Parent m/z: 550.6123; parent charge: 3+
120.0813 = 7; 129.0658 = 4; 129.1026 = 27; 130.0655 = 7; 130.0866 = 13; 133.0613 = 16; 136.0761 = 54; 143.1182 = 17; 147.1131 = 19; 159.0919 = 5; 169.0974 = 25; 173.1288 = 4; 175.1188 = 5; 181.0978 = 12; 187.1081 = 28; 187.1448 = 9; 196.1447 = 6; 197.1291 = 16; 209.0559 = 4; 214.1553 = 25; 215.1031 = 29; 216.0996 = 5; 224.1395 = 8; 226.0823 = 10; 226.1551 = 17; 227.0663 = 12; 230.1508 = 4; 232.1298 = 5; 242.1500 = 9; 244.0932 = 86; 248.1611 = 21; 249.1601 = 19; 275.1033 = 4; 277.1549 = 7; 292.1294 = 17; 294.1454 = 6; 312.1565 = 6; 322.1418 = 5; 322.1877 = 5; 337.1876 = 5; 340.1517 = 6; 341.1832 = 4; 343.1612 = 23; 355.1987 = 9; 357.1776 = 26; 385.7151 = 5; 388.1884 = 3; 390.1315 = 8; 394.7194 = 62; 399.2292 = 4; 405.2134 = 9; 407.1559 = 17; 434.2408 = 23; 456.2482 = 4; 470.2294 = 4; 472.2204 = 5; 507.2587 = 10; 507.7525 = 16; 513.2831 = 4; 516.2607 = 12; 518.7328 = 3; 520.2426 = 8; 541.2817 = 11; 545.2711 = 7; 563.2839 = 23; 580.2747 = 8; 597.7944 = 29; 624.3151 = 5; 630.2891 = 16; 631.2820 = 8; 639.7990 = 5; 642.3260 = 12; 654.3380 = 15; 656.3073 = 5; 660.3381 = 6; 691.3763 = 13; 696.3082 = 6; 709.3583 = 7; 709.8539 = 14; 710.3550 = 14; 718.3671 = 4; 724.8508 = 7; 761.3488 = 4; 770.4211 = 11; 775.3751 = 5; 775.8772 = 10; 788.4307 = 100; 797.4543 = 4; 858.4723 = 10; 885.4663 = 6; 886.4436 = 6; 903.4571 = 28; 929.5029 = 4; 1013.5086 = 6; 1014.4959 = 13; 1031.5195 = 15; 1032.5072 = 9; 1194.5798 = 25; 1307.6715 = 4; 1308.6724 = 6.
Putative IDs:
1. VDQLYQDPKEWTK - 99%
Mods: none | Elemental formula: C75H112N18O24 | Monoisotopic mass: 1648.8097 Da | Precursor error: +3.3 ppm | Matched intensity: 74% | Backbone bonds with an ion: 12 of 12 | Order taken from the database: none
Peak labels: y1+ (147.1131) | y2+ (248.1611) | y3+ (434.2408) | y4+ (563.2839) | y5+ (691.3763) | y6+ (788.4307) | y6++ (394.7194) | y7+ (903.4571) | y8+ (1031.5195) | y8++ (516.2607) | y9+ (1194.5798) | y9++ (597.7944) | y10+ (1307.6715) | y10++ (654.3380) | y11++ (718.3671) | y12++ (775.8772) | b2+ (215.1031) | b3+ (343.1612) | b4+ (456.2482) | y1-H2O+ (129.1026) | y1-NH3+ (130.0866) | y2-H2O+ (230.1508) | y4-H2O+ (545.2711) | y5-H2O++ (337.1876) | y6-H2O+ (770.4211) | y6-H2O++ (385.7151) | y8-H2O+ (1013.5086) | y8-NH3+ (1014.4959) | y8-H2O++ (507.2587) | y8-NH3++ (507.7525) | y11-H2O++ (709.3583) | y11-NH3++ (709.8539) | a2+ (187.1081) | internal QL-CO (214.1553) | internal DQ-CO (216.0996) | internal PK (226.1551) | internal QL (242.1500) | internal DQ (244.0932) | internal LY-CO (249.1601) | internal LY (277.1549) | internal YQ (292.1294) | internal DPK (341.1832) | internal PKE (355.1987) | internal DQL (357.1776) | internal QLY (405.2134) | internal YQD (407.1559) | internal DQLY (520.2426) | internal PKEW (541.2817) | internal PKEWT (642.3260) | imm. Y (136.0761) | imm. W (159.0919) | y11-NH3++ isotope (710.3550) | y10+ isotope (1308.6724)

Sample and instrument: Taxon: Sus scrofa domesticus. Sample details: material: decellularized heart extracellular matrix hydrogel. Digestion of the proteins employed trypsin. The instrument in this experiment was Q Exactive HF; ions were fragmented by HCD.